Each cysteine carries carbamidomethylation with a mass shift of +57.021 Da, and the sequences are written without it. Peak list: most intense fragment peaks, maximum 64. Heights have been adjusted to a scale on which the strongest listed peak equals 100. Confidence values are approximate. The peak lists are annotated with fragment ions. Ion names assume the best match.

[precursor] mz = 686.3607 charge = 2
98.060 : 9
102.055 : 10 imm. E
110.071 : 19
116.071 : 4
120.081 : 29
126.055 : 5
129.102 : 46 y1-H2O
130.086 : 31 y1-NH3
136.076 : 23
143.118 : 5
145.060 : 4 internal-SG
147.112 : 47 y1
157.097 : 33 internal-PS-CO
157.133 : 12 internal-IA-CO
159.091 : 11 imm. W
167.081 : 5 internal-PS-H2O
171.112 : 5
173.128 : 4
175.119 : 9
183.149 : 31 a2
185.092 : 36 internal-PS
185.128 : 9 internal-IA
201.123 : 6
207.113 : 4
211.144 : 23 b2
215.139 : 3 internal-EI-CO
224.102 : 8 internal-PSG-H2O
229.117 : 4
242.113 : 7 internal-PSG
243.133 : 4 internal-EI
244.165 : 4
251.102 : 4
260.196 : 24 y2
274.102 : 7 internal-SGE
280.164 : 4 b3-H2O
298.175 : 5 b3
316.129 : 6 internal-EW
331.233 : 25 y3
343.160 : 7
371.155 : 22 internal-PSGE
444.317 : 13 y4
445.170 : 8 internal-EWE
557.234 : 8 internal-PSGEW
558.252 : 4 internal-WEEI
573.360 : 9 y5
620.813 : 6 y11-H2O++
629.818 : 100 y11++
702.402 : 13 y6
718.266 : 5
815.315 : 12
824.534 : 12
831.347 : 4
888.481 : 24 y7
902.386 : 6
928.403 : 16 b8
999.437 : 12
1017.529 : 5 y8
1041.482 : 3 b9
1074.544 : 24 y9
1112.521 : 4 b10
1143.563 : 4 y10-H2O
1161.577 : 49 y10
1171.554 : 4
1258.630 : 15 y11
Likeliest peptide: IPSGEWEEIALK [99%]
Mods: none
Calculated mass: 1370.7082 Da
Precursor mass error: -1.0 ppm
Backbone bonds with an ion: 11 of 11
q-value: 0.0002
Species: Acetivibrio thermocellus
Measured neutral mass: 1370.707 Da

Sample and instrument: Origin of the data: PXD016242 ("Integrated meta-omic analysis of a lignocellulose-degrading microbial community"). Enzyme: trypsin. For these measurements the instrument was Q Exactive and fragmentation was done by HCD.